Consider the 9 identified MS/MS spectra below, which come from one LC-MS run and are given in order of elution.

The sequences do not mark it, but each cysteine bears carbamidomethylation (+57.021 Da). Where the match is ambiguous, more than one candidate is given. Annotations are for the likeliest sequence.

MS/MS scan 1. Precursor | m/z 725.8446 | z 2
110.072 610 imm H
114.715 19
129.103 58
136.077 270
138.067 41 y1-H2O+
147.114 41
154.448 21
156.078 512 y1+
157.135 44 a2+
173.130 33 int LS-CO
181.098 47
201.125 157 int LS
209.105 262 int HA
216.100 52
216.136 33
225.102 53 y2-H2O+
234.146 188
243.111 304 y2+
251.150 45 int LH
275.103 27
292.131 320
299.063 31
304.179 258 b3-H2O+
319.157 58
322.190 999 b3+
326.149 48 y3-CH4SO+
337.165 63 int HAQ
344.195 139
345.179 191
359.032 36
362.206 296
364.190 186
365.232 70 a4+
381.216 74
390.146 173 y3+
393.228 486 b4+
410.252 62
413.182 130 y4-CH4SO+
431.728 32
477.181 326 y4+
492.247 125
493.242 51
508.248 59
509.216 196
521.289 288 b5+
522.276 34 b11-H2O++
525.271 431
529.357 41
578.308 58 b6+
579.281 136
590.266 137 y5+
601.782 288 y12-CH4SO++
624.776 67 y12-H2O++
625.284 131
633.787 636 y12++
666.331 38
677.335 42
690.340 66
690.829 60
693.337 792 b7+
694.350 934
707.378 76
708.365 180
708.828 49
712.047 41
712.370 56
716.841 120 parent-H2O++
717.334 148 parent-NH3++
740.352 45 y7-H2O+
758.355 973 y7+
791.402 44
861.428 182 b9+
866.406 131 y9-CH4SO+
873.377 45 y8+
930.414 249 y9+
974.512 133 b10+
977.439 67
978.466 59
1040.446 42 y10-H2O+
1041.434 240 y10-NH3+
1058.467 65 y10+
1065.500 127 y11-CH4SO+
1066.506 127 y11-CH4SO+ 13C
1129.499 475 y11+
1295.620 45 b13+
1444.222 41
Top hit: ALHAQGDPALSM(ox)SH 0.99
Chemical formula: C60H95N19O21S
Bond coverage: 11 of 13
Protein: Protein farnesyltransferase subunit beta (FNTB, P49356)
Position in protein: 314-327
Species: Homo sapiens
Order taken from the database: A1-L2, P8-A9

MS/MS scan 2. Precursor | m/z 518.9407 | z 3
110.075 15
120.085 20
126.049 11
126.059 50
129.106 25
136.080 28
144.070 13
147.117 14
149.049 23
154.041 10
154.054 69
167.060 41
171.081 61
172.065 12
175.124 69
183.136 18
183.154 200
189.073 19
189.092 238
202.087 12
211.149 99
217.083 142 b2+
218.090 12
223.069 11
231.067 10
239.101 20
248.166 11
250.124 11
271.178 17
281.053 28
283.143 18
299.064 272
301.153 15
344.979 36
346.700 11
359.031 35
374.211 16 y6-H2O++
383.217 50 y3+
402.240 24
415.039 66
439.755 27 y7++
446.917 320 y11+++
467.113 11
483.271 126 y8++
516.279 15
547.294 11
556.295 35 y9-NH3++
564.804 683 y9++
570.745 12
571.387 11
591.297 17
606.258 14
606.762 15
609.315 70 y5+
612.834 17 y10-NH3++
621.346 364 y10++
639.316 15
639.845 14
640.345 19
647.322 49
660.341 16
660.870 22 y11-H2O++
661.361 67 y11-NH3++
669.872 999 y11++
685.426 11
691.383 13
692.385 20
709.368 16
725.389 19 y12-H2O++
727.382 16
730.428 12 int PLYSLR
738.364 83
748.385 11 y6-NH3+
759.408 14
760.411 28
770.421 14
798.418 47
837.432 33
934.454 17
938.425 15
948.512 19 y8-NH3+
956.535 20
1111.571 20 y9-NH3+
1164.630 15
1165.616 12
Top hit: SEPLYSLRPEHAR 0.99
Chemical formula: C68H107N21O21
Bond coverage: 7 of 12
Protein: Protein farnesyltransferase subunit beta (FNTB, P49356)
Position in protein: 20-32
Species: Homo sapiens
Order taken from the database: S1-E2, L7-R8, P9-E10, H11-R13

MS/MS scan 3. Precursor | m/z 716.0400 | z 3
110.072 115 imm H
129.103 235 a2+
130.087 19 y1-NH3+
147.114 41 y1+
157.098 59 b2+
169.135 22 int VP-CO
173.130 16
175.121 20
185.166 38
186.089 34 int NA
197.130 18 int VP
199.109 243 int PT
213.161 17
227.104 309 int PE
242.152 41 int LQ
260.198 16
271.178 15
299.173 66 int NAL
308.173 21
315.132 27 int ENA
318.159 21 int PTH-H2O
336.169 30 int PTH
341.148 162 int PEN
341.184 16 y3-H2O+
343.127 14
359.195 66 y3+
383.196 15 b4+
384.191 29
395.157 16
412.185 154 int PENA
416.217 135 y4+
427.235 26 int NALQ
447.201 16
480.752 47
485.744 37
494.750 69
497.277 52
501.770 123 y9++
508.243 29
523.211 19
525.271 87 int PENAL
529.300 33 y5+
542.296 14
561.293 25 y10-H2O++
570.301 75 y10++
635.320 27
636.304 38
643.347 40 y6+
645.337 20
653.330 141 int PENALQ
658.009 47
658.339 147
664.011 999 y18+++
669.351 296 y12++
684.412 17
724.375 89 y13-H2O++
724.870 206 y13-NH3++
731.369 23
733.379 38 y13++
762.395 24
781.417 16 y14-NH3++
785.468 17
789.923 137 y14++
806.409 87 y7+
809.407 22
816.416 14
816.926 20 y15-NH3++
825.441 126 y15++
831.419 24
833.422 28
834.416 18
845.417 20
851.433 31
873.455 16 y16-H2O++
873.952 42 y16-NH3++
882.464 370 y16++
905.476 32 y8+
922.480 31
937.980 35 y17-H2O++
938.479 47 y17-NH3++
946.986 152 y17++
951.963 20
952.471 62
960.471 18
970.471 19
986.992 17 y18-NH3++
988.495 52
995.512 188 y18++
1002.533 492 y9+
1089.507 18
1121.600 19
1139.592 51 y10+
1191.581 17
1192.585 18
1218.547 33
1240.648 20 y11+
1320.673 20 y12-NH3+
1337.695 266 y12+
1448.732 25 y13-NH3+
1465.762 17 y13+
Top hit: GVPENALQPTHPVYNIGPDK 0.99
Chemical formula: C96H148N26O30
Bond coverage: 17 of 19
Protein: Protein farnesyltransferase subunit beta (FNTB, P49356)
Position in protein: 388-407
Species: Homo sapiens
Order taken from the database: G1-V2, P18-D19

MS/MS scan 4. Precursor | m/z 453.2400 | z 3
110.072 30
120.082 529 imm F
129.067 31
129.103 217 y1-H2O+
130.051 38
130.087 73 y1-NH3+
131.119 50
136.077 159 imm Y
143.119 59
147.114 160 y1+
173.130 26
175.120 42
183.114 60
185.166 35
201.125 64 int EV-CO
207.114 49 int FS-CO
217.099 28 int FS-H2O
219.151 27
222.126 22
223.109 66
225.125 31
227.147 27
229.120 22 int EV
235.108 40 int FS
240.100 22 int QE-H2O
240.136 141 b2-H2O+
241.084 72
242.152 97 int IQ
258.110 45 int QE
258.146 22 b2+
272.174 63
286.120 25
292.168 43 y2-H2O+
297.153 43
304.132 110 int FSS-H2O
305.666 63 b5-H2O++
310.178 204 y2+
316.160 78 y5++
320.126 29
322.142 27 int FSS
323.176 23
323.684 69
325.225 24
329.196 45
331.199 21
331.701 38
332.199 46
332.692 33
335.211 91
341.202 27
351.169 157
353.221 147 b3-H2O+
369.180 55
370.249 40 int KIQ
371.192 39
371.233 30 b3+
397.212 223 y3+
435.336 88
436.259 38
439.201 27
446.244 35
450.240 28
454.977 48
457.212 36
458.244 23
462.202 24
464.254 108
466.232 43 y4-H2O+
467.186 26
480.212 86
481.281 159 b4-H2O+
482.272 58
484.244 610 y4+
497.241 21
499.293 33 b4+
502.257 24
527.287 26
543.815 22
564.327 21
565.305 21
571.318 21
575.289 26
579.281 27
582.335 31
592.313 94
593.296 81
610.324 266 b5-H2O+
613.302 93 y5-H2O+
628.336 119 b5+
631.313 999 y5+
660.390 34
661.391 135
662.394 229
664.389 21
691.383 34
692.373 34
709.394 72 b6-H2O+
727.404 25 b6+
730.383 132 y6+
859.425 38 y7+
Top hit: EKIQEVFSSYK 0.99
Chemical formula: C62H96N14O20
Bond coverage: 9 of 10
Protein: Protein farnesyltransferase subunit beta (FNTB, P49356)
Position in protein: 53-63
Species: Homo sapiens
Order taken from the database: E1-K2

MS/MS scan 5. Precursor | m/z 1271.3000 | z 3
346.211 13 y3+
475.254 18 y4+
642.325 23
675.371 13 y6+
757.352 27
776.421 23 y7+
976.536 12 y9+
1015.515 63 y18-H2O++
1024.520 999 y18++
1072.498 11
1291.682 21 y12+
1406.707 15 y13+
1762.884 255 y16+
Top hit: (ac)-WSEPLYSLRPEHARERLQDDSVETVTSIEQAK 0.90
Chemical formula: C165H259N47O57
Bond coverage: 9 of 31
Protein: Protein farnesyltransferase subunit beta (FNTB, P49356)
Position in protein: 19-50
Species: Homo sapiens
Order taken from the database: W1-R14, E15-R16, L17-D19, S21-E23, T24-V25, S27-I28, Q30-K32

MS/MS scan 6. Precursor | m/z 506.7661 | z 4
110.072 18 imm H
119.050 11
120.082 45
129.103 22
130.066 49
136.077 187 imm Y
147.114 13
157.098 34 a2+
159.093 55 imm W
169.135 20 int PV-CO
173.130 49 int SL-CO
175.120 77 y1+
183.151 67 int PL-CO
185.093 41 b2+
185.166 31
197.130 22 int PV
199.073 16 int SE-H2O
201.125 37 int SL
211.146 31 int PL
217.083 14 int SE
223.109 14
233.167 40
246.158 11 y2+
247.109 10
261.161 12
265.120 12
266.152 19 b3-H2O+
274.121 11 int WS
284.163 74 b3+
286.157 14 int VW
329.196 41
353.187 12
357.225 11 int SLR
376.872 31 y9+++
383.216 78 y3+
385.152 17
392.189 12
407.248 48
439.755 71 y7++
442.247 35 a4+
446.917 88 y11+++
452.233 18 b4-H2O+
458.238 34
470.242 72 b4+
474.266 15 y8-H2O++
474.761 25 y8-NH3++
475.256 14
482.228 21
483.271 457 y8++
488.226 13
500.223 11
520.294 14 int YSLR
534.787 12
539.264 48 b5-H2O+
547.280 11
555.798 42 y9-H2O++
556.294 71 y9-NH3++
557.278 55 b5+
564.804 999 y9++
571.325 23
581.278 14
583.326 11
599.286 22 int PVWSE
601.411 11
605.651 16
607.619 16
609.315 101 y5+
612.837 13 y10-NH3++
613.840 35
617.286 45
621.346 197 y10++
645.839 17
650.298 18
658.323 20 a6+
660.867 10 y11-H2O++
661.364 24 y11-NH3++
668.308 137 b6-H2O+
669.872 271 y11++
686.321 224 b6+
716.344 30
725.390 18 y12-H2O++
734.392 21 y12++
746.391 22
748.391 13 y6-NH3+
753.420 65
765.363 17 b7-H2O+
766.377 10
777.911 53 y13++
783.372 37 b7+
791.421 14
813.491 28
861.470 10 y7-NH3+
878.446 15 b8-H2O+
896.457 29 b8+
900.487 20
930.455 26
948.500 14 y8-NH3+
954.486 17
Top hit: SPVWSEPLYSLRPEHAR 0.98
Chemical formula: C92H138N26O26
Bond coverage: 13 of 16
Protein: Protein farnesyltransferase subunit beta (FNTB, P49356)
Position in protein: 16-32
Species: Homo sapiens
Order taken from the database: S1-P2, L11-R12, P13-E14

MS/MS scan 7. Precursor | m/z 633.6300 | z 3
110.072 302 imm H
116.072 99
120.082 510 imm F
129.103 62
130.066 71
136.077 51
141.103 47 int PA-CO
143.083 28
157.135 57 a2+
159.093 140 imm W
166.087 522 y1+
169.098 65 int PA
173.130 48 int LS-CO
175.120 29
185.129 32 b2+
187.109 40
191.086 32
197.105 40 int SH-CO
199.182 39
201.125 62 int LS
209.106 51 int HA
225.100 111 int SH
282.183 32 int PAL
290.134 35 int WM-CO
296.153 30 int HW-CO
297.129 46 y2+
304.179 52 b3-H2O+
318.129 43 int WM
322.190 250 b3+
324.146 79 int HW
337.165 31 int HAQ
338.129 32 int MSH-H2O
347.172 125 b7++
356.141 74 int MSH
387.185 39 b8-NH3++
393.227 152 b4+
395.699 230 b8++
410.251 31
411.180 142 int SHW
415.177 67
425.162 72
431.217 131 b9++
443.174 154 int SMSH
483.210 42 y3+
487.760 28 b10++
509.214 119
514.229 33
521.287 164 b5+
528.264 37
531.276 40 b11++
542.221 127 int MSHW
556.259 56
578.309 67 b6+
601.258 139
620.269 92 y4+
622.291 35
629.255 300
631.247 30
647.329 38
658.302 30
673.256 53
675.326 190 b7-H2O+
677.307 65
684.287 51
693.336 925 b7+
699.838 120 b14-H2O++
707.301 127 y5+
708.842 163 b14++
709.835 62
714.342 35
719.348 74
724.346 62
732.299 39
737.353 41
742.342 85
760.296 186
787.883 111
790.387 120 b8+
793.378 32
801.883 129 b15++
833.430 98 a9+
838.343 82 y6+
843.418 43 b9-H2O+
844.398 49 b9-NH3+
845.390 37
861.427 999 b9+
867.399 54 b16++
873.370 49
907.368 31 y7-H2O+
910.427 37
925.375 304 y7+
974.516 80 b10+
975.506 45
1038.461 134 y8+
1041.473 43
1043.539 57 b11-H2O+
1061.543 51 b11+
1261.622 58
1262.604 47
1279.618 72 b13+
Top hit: ALHAQGDPALSMSHWMF 0.99
Chemical formula: C85H123N23O23S2
Bond coverage: 15 of 16
Protein: Protein farnesyltransferase subunit beta (FNTB, P49356)
Position in protein: 314-330
Species: Homo sapiens
Order taken from the database: A1-L2

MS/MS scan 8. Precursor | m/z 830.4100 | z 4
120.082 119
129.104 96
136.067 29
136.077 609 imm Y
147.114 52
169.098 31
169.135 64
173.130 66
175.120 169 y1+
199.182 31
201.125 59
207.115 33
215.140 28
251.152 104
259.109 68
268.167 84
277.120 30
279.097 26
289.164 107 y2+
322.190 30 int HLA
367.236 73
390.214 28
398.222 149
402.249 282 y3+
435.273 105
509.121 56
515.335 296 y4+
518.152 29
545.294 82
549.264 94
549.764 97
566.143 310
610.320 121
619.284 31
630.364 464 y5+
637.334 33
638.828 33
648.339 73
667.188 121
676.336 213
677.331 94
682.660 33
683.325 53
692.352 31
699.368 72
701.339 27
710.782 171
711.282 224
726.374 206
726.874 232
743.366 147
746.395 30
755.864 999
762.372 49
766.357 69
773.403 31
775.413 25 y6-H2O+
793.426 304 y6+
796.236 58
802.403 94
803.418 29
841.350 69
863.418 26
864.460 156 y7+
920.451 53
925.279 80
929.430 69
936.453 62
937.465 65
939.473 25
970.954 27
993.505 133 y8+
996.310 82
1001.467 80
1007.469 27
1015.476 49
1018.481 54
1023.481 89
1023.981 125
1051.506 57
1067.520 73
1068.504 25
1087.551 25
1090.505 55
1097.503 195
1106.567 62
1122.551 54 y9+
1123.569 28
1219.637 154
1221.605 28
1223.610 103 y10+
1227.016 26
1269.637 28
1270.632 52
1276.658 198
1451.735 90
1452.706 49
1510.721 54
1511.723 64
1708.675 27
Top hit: (ac)-QYPHLAPTYAAVNALCIIGTEEAYDIINR 0.90
Chemical formula: C149H228N38O46S
Bond coverage: 10 of 28
Protein: Protein farnesyltransferase subunit beta (FNTB, P49356)
Position in protein: 146-174
Species: Homo sapiens
Order taken from the database: Q1-G19

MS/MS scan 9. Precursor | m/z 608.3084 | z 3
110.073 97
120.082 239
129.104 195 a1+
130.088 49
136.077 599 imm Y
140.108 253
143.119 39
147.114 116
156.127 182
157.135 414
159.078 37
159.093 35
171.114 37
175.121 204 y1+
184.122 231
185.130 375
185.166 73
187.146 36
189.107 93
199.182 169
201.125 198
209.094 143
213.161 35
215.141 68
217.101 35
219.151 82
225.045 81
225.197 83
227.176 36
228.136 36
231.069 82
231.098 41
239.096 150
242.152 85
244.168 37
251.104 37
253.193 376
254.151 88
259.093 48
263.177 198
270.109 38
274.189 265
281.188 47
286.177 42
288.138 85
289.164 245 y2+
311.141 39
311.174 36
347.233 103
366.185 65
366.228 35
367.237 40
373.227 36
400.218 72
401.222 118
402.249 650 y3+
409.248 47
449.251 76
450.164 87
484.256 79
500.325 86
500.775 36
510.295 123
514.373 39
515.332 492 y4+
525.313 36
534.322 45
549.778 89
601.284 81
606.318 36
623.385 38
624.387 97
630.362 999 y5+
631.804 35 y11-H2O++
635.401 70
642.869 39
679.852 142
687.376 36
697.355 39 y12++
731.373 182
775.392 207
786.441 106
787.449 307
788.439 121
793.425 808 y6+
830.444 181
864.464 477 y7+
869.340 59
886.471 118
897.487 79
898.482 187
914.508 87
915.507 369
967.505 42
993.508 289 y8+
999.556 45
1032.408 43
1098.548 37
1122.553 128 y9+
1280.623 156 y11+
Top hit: (carb)-LCIIGTEEAYDIINR 0.99
Chemical formula: C78H127N21O27S
Bond coverage: 11 of 14
Protein: Protein farnesyltransferase subunit beta (FNTB, P49356)
Position in protein: 160-174
Species: Homo sapiens
Order taken from the database: L1-I3, G5-T6

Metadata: Species sampled: Homo sapiens. Fragmentation type: HCD.